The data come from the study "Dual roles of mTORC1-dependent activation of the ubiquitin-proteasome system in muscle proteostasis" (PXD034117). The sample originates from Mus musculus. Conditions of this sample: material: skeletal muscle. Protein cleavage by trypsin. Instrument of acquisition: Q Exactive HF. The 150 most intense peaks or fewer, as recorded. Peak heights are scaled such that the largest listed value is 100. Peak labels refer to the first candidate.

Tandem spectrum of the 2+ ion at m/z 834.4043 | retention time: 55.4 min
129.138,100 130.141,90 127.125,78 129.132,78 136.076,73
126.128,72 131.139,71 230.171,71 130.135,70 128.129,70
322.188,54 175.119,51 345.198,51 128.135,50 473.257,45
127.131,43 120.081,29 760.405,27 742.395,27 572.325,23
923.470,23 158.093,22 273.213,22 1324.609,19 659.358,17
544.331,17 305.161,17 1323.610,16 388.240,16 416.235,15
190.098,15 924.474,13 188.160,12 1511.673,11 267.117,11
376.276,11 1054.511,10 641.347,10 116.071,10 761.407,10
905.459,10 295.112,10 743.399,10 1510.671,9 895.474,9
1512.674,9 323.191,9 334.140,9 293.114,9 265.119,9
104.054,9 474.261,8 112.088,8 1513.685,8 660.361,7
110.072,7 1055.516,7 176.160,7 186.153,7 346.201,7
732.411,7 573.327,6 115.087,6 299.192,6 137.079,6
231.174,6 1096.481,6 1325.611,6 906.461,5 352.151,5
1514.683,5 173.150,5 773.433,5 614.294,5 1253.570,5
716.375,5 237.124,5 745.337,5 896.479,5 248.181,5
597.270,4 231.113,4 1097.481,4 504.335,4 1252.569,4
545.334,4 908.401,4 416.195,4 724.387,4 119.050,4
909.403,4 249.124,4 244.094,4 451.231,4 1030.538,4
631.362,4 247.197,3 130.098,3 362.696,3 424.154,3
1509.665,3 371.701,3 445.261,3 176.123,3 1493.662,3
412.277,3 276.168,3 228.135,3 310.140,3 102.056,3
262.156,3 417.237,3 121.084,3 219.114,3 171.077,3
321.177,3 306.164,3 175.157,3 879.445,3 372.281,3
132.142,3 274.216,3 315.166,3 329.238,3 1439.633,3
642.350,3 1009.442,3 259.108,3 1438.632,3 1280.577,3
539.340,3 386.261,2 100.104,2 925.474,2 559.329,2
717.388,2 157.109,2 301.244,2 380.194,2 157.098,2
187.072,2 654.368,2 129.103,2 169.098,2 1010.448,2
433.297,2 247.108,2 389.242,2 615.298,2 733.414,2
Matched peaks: y1 +R (175.119); y2 +F (322.188); y3 +E (451.231); y4 +Y (614.294); y5 +M (745.337); y6 +Y (908.401); y7 +T (1009.442); y8 +S (1096.481); y10 +GV (1252.569); y11 +A (1323.610); b1 +(tmt)-D (345.198); b2 +A (416.235); b3 +G (473.257); b4 +V (572.325); b5 +S (659.358); b6 +T (760.405); b7 +Y (923.470); b8 +M (1054.511); y1-18 (157.109); y1-17 (158.093); y2-17 (305.161); y4-17 (597.270); b5-18 (641.347); b6-18 (742.395); b7-18 (905.459); a2 (388.240); a3 (445.261); a4 (544.331); a5 (631.362); a6 (732.411); a7 (895.474); internal GV-28 (129.103); internal GV (157.098); internal AGV (228.135); internal TY-28 (237.124); internal TY-18 (247.108); internal TY (265.119); internal YM-28 (267.117); internal YE (293.114); internal YM (295.112); internal AGVS (315.166); internal STY-18 (334.140); internal STY (352.151); internal MYE (424.154); E immonium (102.056); M immonium (104.054); R-17 immonium (112.088); F immonium (120.081); Y immonium (136.076); cleaved tag (230.171); tag reporter (126.128); tag reporter (127.125); tag reporter (127.131); tag reporter (128.129); tag reporter (128.135); tag reporter (129.132); tag reporter (129.138); tag reporter (130.135); tag reporter (130.141); tag reporter (131.139); F immonium M+1 (121.084); tag reporter M+1 (132.142); Y immonium M+1 (137.079); y1 M+1 (176.123); cleaved tag M+1 (231.174); y2-17 M+1 (306.164); y2 M+1 (323.191); b1 M+1 (346.201); a2 M+1 (389.242); b2 M+1 (417.237); b3 M+1 (474.261); a4 M+1 (545.334); b4 M+1 (573.327); y4 M+1 (615.298); b5-18 M+1 (642.350); b5 M+1 (660.361); a6 M+1 (733.414); b6-18 M+1 (743.399); b6 M+1 (761.407); a7 M+1 (896.479); b7-18 M+1 (906.461); y6 M+1 (909.403); b7 M+1 (924.474); b7 M+2 (925.474); y7 M+1 (1010.448); b8 M+1 (1055.516); y8 M+1 (1097.481); y10 M+1 (1253.570); y11 M+1 (1324.609); y11 M+2 (1325.611)
What it could be: {"(tmt)-DAGVSTYMYEFR": "secure"}
Chemical formula: C72[13C]4H111N16[15N]O23S | Mass error: +4.6 ppm | Bond coverage: 11 of 11 | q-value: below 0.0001 | Observed mass: 1666.794 Da | Order not fixed by the main ion series: none